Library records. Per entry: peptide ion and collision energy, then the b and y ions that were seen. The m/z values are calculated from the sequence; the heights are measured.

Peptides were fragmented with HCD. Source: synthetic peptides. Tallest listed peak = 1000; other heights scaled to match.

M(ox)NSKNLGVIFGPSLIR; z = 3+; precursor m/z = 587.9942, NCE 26
175.119	19 "y1",
262.086	13 "b2",
288.203	15 "y2",
293.190	255 "y5(2+)",
321.700	40 "y6(2+)",
381.184	105 "b7(2+)",
395.235	145 "y7(2+)",
401.287	15 "y3",
430.718	294 "b8(2+)",
451.777	49 "y8(2+)",
487.260	99 "b9(2+)",
488.319	45 "y4",
560.795	14 "b10(2+)",
585.372	549 "y5",
586.364	120 "y11(2+)",
589.305	29 "b11(2+)",
642.393	985 "y6",
643.385	273 "y12(2+)",
704.340	18 "b6",
761.361	277 "b7",
789.462	1000 "y7",
860.429	742 "b8",
902.546	220 "y8",
973.514	206 "b9",
1001.614	17 "y9",
1120.582	15 "b10",
1177.603	12 "b11"

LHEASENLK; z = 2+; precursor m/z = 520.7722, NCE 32
147.113	186 "y1",
251.150	755 "b2",
260.197	76 "y2",
374.240	81 "y3",
380.193	197 "b3",
391.177	11 "b7(2+)",
447.719	5 "b8(2+)",
451.230	49 "b4",
464.230	1000 "y8(2+)",
538.262	18 "b5",
590.314	83 "y5",
661.352	241 "y6",
667.305	56 "b6",
781.348	196 "b7",
790.394	703 "y7",
894.432	59 "b8",
927.453	34 "y8"

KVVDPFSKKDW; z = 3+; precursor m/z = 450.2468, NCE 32
205.097	86 "y1",
228.171	40 "b2",
320.124	54 "y2",
327.239	56 "b3",
405.711	67 "y6(2+)",
442.266	390 "b4",
448.219	259 "y3",
454.237	1000 "y7(2+)",
511.751	145 "y8(2+)",
539.319	78 "b5",
561.285	66 "y9(2+)",
572.822	19 "b10(2+)",
576.314	104 "y4",
610.819	48 "y10(2+)",
663.346	489 "y5",
686.387	38 "b6",
810.414	236 "y6",
901.514	21 "b8",
907.467	189 "y7",
1022.494	52 "y8"

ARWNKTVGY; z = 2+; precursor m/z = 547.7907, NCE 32
182.081	519 "y1",
228.146	155 "b2",
239.103	739 "y2",
328.685	73 "b5(2+)",
338.171	160 "y3",
379.209	583 "b6(2+)",
414.225	62 "b3",
428.743	476 "b7(2+)",
439.219	36 "y4",
457.254	156 "b8(2+)",
512.272	22 "y8(2+)",
528.268	318 "b4",
567.314	55 "y5",
656.363	1000 "b5",
681.357	24 "y6",
757.410	400 "b6",
856.479	240 "b7",
867.436	49 "y7",
913.500	88 "b8"

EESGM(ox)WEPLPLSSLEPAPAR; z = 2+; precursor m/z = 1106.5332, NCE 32
175.119	184 "y1",
343.209	80 "y3",
511.299	361 "y5",
640.341	41 "y6",
753.425	30 "y7",
840.457	41 "y8",
865.303	40 "b7",
927.489	79 "y9",
1075.440	44 "b9",
1137.626	563 "y11",
1250.710	36 "y12",
1347.763	1000 "y13",
1476.806	180 "y14",
1662.885	65 "y15"

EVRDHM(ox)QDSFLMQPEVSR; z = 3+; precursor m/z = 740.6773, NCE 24
262.151	43 "y2",
392.674	54 "b6(2+)",
456.703	65 "b7(2+)",
514.217	354 "b8(2+)",
557.733	267 "b9(2+)",
587.315	919 "y5",
631.267	333 "b10(2+)",
637.305	52 "b5",
687.809	1000 "b11(2+)",
715.373	447 "y6",
753.329	484 "b12(2+)",
792.363	51 "y13(2+)",
817.359	723 "b13(2+)",
846.414	615 "y7",
959.498	256 "y8"

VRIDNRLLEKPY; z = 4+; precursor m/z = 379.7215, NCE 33
182.081	60 "y1",
252.149	28 "b6(3+)",
256.177	196 "b2",
279.134	1000 "y2",
369.261	17 "b3",
377.720	667 "b6(2+)",
407.229	64 "y3",
434.262	89 "b7(2+)",
472.937	86 "y11(3+)",
484.288	124 "b4",
490.804	30 "b8(2+)",
516.795	62 "y8(2+)",
536.271	39 "y4",
555.325	14 "b9(2+)",
574.309	45 "y9(2+)",
619.372	37 "b10(2+)"

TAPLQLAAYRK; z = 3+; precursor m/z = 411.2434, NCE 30
147.113	279 "y1",
173.092	714 "b2",
269.161	220 "y4(2+)",
270.145	94 "b3",
303.214	92 "y2",
425.251	321 "y7(2+)",
466.277	363 "y3",
481.793	436 "y8(2+)",
530.319	1000 "y9(2+)",
537.314	813 "y4",
608.352	957 "y5",
721.436	822 "y6",
849.494	977 "y7",
962.578	220 "y8"

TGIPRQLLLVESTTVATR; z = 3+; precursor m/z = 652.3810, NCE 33
159.076	102 "b2",
175.119	591 "y1",
272.160	96 "b3",
276.167	102 "y2",
347.204	295 "y3",
440.274	154 "b8(2+)",
446.272	109 "y4",
496.816	87 "b9(2+)",
547.320	300 "y5",
648.367	359 "y6",
735.400	843 "y7",
766.457	321 "b7",
842.491	323 "y15(2+)",
864.442	1000 "y8",
879.541	662 "b8",
963.511	447 "y9",
992.625	650 "b9",
1076.595	385 "y10"

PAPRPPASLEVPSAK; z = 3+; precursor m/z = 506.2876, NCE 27
147.113	46 "y1",
169.097	197 "b2",
218.150	12 "y2",
344.200	13 "b7(2+)",
387.716	20 "b8(2+)",
402.235	96 "y4",
444.259	12 "b9(2+)",
501.303	19 "y5",
508.780	49 "b10(2+)",
548.306	13 "y11(2+)",
558.314	22 "b11(2+)",
630.346	61 "y6",
674.883	1000 "y13(2+)",
687.394	17 "b7",
710.401	179 "y14(2+)",
774.426	17 "b8",
830.462	25 "y8",
1095.604	21 "y11"